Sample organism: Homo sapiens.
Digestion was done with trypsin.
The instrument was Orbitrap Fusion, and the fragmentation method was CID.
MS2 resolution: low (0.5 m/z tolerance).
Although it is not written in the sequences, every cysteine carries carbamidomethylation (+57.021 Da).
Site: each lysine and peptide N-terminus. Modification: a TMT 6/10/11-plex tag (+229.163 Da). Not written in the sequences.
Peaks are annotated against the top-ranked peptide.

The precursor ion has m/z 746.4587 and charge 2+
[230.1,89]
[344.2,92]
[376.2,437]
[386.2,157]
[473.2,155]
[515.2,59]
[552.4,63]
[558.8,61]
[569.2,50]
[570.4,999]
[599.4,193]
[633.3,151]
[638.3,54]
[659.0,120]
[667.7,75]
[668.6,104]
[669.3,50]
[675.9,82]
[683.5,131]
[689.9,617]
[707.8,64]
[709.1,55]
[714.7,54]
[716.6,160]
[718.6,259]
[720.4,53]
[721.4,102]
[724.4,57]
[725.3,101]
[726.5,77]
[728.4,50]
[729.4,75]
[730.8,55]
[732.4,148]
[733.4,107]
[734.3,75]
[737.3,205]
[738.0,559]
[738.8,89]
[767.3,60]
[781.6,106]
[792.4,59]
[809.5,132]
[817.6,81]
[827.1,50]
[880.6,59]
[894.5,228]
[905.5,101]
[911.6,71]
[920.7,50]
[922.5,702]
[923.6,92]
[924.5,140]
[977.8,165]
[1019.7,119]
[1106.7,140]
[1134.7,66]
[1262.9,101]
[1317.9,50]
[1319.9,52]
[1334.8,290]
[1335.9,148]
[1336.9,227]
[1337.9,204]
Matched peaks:
  376.2 y1 +K
  473.2 y2 +P
  570.4 y3 +P
  683.5 y4 +L
  977.8 y6 +FF
  1106.7 y7 +E
  386.2 b1 +R
  515.2 b2 +E
  809.5 b4 +FF
  922.5 b5 +L
  1019.7 b6 +P
  558.8 b7 2+ +P
  552.4 y3-H2O
  792.4 b4-NH3
  905.5 b5-NH3
  894.5 a5
  737.3 p-H2O 2+
  923.6 b5 isotope
Putative peptide: REFFLPPK
Posterior probability: 0.99
Close rivals: n/a
Formula: C67[13C]8H116N14[15N]2O15
Calculated monoisotopic mass: 1490.9015 Da
Intensity explained: 42%
Bond coverage: 6 of 7
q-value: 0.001
From protein: Myoferlin (MYOF, Q9NZM1)
Protein positions: 896-903
Organism: Homo sapiens
Measured neutral mass: 1490.903 Da